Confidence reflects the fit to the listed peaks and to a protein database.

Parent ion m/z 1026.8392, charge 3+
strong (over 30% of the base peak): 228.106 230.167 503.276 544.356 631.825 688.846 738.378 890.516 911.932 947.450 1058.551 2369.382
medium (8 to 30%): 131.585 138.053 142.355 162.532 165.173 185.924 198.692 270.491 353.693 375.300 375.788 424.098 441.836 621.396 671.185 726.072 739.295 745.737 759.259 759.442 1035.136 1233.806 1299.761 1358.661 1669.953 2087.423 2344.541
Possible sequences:
- (tmt)-SK(tmt)TDDQENVSSDGAQPSDGASPAK(tmt) - strong, 90%
Formula: C118[13C]12H211N32[15N]3O50
Theoretical neutral mass: 3077.5358 Da
Precursor mass error: -13.0 ppm
Intensity explained: 35%
Organism: Mus musculus
Measured neutral mass: 3077.496 Da
Marked peaks:
ion	m/z
whole tag	230.17
b(5)++	503.28
y(3)	544.36
b(7)++	631.83
b(8)++	688.85
b(9)++	738.38
y(6)	759.44
b(4)	890.52
y(9)	1058.55
b(8)-H2O	1358.66

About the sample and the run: The specimen is from Mus musculus. Sample details: run type: fraction series; material: striatum; mixed conditions: vehicle + L-dopa and sitagliptin + L-dopa; fraction: fraction 01. The proteins were cleaved with trypsin. Mass spectrometer Orbitrap Exploris 240, fragmentation HCD.